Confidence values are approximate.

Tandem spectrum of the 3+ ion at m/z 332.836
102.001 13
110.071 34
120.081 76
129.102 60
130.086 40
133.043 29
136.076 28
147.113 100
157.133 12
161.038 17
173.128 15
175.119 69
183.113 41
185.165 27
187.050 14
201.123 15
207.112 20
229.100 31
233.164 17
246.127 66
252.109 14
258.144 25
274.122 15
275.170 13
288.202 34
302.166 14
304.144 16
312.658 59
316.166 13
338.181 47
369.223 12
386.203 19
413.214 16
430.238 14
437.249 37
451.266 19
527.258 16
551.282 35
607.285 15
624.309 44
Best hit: C[Carbamidomethyl]IVPNHEK - 99%
Chemical formula: C42H69N13O13S
Theoretical neutral mass: 995.4859 Da
Explained intensity: 47%
Bonds covered: 5 of 7
Protein match: Myosin-14 (MYH14, Q7Z406)
Marked peaks:
147.11: y1
246.13: a2
129.10: y1-18
312.66: y5^2+
624.31: y5
130.09: y1-17
110.07: immonium H
133.04: a1
258.14: y2-18
207.11: y3^2+
527.26: y4
413.21: y3
304.14: y5-17^2+
607.29: y5-17
274.12: b2
252.11: NH internal

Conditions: Biological source: Homo sapiens. The study looks for actin-binding proteins that interact with the kinase MELK, which supports coronavirus infection by stabilising the actin cytoskeleton. HEK293T cells were transfected with FLAG-tagged MELK or an empty vector, and anti-FLAG co-immunoprecipitates were identified by mass spectrometry. The sample: strain: HEK293T; material: cell lysate; extract: anti-FLAG immunoprecipitate, 3×FLAG peptide eluate; time: 48 h after transfection. The digest was prepared with trypsin. Spectra from Q Exactive HF, fragmentation method HCD.